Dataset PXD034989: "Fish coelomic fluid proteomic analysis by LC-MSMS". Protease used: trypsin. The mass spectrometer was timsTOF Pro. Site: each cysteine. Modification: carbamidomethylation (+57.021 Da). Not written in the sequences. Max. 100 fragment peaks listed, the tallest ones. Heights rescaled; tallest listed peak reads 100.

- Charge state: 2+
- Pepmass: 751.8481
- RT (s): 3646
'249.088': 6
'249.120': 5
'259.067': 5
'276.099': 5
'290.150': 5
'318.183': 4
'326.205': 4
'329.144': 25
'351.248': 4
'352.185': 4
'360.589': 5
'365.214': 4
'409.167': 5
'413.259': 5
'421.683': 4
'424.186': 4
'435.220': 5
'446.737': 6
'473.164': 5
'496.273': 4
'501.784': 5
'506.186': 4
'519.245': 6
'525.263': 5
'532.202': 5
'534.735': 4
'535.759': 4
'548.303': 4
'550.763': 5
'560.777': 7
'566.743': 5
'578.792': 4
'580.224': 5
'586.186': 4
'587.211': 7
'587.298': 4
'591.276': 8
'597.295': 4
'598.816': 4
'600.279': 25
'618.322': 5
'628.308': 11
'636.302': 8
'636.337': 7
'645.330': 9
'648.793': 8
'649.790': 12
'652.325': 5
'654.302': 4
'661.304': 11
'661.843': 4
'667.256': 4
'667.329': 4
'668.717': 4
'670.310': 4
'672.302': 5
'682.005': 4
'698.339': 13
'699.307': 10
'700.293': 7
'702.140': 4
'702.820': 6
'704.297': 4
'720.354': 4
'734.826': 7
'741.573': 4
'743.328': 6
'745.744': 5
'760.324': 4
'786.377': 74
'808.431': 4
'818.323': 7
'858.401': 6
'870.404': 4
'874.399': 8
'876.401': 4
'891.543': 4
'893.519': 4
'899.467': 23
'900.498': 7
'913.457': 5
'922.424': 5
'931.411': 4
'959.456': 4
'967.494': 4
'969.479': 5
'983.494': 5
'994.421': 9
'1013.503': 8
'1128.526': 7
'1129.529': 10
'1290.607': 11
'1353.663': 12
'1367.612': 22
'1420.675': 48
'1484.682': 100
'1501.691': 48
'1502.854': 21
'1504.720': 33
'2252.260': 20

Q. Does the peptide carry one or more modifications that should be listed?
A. Yes, the peptide has oxidation on M2.

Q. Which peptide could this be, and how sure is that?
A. {"QM(ox)VDNISVYFDR": "very strong, 99%"}

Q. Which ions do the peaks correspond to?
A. 290.150: y2, 600.279: y4, 786.377: y6, 899.467: y7, 1013.503: y8, 1128.526: y9, 276.099: b2, 473.164: b4-NH3, 587.211: b5-NH3, 699.307: b6-H2O, 700.293: b6-NH3, 743.328: parent-NH3++

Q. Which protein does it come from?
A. Vitellogenin domain-containing protein (pum2, A0A8C7PRF0, Oncorhynchus mykiss), residues 2187 to 2198 (shared; other genes: 3).